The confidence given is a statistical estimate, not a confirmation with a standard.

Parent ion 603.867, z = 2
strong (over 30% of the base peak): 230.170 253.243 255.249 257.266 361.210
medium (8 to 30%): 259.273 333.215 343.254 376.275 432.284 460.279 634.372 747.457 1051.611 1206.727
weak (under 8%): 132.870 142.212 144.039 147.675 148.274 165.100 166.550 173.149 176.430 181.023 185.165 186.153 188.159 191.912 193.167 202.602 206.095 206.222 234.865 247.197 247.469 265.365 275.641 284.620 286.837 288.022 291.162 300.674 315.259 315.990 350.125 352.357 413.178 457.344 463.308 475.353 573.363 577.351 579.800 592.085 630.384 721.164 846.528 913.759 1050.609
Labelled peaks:
230.17 → tag ion
333.22 → a1+
361.21 → b1+
376.28 → y1+
432.28 → a2+
460.28 → b2+
463.31 → y2+
573.36 → b3+
577.35 → y3+
630.38 → b4+
634.37 → y4+
747.46 → y5+
846.53 → y6+
1206.73 → precursor+
Proposed peptide: [+229.1629]-MVIGNSK[+229.1629]
Probability: 0.99
Lower-ranked matches: none close
Theoretical neutral mass: 1205.7208 Da
Matched intensity: 40%
Protein match: formate--tetrahydrofolate ligase (KIW84_066450, A0A9D4WI23)
Protein's organism: Pisum sativum
Residues the ladder does not order: none

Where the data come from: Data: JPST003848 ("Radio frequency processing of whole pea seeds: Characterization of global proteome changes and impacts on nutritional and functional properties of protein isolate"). Source species: Lathyrus oleraceus subsp. oleraceus. Protein cleavage by trypsin. The data come from Q Exactive.